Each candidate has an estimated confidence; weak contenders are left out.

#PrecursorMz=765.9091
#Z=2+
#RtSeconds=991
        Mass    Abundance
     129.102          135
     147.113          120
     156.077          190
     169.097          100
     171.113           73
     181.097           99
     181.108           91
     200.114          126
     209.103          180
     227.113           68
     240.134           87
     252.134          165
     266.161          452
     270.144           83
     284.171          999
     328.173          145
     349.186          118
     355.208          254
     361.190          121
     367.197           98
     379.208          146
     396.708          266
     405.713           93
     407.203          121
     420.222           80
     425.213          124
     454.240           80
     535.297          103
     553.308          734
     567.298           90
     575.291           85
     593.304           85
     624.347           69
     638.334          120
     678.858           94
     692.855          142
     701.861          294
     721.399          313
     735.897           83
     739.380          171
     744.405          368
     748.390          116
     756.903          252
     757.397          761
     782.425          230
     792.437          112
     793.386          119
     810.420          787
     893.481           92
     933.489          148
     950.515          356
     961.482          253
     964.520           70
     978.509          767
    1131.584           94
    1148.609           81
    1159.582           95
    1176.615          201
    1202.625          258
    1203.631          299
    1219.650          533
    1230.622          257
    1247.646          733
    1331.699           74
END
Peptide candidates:
#1 (carb)-RGAPAAATAPAPTAHK [near certain]
Modifications: carbamylation on the N-terminus
Monoisotopic mass: 1529.8063 Da
Intensity explained: 81%
Bonds covered: 11 of 15
Protein match: Histone H1.10 (H1-10, Q92522)
Taxon: Homo sapiens
Peak labels:
- 147.113: y1
- 284.171: y2
- 355.208: y3
- 553.308: y5
- 624.347: y6
- 721.399: y7
- 792.437: y8
- 893.481: y9
- 964.520: y10
- 1331.699: y15
- 200.114: b1
- 328.173: b3
- 567.298: b6
- 638.334: b7
- 739.380: b8
- 810.420: b9
- 405.713: b9^2
- 454.240: b10^2
- 978.509: b11
- 1176.615: b13
- 1247.646: b14
- 692.855: b15^2
- 129.102: y1-H2O
- 266.161: y2-H2O
- 535.297: y5-H2O
- 361.190: b8-H2O^2
- 793.386: b9-NH3
- 396.708: b9-H2O^2
- 961.482: b11-NH3
- 1159.582: b13-NH3
- 1230.622: b14-NH3
- 782.425: a9
- 950.515: a11
- 1148.609: a13
- 1219.650: a14
- 756.903: p-H2O^2
- 757.397: p-NH3^2
- 169.097: internal-AP
- 181.108: internal-AH-CO
- 209.103: internal-AH
- 240.134: internal-APA
- 252.134: internal-TAP-H2O
- 270.144: internal-TAP
- 367.197: internal-PAPT
- 407.203: internal-PTAH
- 575.291: internal-PAPTAH

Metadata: Derived from Homo sapiens. Sample conditions: clinical group: histologically normal; time: fetal; material: testis; extract: basic reversed-phase peptide fractionation; method: basic reversed-phase fractionation, LTQ Orbitrap Elite; fraction: 08. Digestion protease: trypsin. Tandem mass spectra were obtained by HCD.